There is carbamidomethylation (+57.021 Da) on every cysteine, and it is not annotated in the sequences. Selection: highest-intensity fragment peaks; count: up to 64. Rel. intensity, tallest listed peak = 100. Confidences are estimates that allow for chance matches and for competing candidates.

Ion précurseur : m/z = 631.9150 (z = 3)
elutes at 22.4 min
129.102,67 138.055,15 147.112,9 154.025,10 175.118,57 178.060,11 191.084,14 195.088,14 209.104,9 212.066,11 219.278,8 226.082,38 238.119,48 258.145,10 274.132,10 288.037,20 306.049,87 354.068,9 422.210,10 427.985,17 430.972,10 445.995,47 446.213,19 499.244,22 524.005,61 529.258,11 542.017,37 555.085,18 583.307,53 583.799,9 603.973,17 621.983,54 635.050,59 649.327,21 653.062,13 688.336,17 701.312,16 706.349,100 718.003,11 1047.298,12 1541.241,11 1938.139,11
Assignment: GDT[Phospho]PGHAT[Phospho]PGHGGATSSAR - probable, 90%
PTMs: phosphorylation on T3 and phosphorylation on T8
Elemental formula: C69H110N26O33P2
Calculated mass: 1892.7204 Da
Error: +1.5 ppm
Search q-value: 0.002
Protein: Splicing factor 3B subunit 1 (Sf3b1, Q99NB9)
Protein positions: 271-289
Neutral mass: 1892.723 Da
Order not shown by the fragments: G1-T3, P4-T8, P9-G10, G13-A18
Peak identities:
706.349 → y8
175.118 → y1
499.244 → y11 2+
649.327 → y7
688.336 → y8-H2O
422.210 → y9 2+
354.068 → b3

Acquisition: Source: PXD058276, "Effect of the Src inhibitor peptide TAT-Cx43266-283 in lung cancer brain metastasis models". The sample was obtained from Mus musculus. Sample conditions: extract: phosphopeptides (titanium dioxide enrichment). Cleavage enzyme: trypsin. MS used: Q Exactive.